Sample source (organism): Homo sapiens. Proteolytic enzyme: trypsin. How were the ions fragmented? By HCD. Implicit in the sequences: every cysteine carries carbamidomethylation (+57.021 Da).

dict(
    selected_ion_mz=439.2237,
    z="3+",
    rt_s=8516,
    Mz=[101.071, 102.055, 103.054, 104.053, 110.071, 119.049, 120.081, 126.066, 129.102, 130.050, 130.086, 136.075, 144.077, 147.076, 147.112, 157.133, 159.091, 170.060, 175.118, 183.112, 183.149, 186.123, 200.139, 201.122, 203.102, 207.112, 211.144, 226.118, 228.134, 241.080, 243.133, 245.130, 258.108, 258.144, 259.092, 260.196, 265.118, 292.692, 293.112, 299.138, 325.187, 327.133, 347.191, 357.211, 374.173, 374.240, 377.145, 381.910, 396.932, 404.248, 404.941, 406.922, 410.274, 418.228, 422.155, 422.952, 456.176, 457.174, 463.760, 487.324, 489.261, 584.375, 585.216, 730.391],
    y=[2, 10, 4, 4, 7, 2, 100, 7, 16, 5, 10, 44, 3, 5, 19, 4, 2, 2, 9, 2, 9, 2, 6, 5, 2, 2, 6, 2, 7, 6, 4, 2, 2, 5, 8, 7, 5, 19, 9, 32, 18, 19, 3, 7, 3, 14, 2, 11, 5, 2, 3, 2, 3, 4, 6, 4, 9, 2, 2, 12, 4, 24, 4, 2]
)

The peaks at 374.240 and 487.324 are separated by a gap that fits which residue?
The interval measures 113.084 and matches leucine or isoleucine (L/I), residue mass 113.084.

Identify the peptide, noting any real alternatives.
{"YYEEFPINLK": 0.99}

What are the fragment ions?
147.112: y1 +K
260.196: y2 +L
374.240: y3 +N
487.324: y4 +I
584.375: y5 +P
292.692: y5++
327.133: b2 +YY
456.176: b3 +E
585.216: b4 +E
129.102: y1-H2O
130.086: y1-NH3
357.211: y3-NH3
299.138: a2
183.149: int PI-CO
200.139: int IN-CO
211.144: int PI
228.134: int IN
241.080: int EE-H2O
245.130: int FP
259.092: int EE
265.118: int YE-CO
293.112: int YE
325.187: int PIN
374.173: int EFP
422.155: int YEE
102.055: immonium E
120.081: immonium F
136.075: immonium Y

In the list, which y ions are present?
y1, y2, y3, y4 and y5.

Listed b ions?
b2, b3 and b4.

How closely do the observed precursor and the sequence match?
Referenced to the computed m/z of 439.2238, the error is -0.3 ppm.